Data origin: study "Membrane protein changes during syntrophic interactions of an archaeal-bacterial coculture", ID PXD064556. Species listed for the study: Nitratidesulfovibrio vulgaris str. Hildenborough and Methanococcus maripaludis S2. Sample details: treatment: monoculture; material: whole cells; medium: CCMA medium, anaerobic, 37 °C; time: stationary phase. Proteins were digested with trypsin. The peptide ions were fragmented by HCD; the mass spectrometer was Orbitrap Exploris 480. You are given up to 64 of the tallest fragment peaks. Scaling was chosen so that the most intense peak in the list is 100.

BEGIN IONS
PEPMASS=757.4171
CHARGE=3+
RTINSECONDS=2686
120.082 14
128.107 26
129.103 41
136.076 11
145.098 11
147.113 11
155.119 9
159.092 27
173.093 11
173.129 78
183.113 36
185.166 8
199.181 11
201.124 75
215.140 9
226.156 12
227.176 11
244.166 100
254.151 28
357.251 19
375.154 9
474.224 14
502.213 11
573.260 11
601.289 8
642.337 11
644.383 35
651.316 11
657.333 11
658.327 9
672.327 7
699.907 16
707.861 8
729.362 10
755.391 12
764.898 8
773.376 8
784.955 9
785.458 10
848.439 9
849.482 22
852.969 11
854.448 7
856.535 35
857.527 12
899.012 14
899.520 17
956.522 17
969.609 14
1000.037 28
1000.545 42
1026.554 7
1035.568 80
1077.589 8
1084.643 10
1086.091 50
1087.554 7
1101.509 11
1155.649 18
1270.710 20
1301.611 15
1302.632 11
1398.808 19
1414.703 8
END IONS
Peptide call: VTASDVEAVKDADIVITWLPK (confident)
Modifications: none; Chemical formula: C103H168N24O33; Monoisotopic mass: 2269.2206 Da; Explained intensity: 78%; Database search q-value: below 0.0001; Species: Methanococcus maripaludis; Precursor neutral mass: 2269.229 Da
Annotation: {"129.103": "y1-H2O", "145.098": "internal TA-CO", "147.113": "y1", "159.092": "imm(W)", "173.093": "internal TA", "173.129": "a2", "183.113": "b2-H2O", "201.124": "b2", "215.140": "internal IT", "226.156": "y2-H2O", "244.166": "y2", "254.151": "b3-H2O", "357.251": "y3", "375.154": "internal TASD", "474.224": "b5", "644.383": "y5", "651.316": "b13²⁺", "699.907": "y12²⁺", "707.861": "b14²⁺", "773.376": "b8", "784.955": "y14²⁺", "785.458": "y14²⁺ 13C", "849.482": "y15²⁺", "856.535": "y7", "899.012": "y16²⁺", "899.520": "y16²⁺ 13C", "956.522": "y17²⁺", "969.609": "y8", "1000.037": "y18²⁺", "1000.545": "b10", "1026.554": "y19-H2O²⁺", "1035.568": "y19²⁺", "1077.589": "y20-NH3²⁺", "1084.643": "y9", "1086.091": "y20²⁺", "1270.710": "y11", "1301.611": "b13", "1398.808": "y12", "1414.703": "b14"}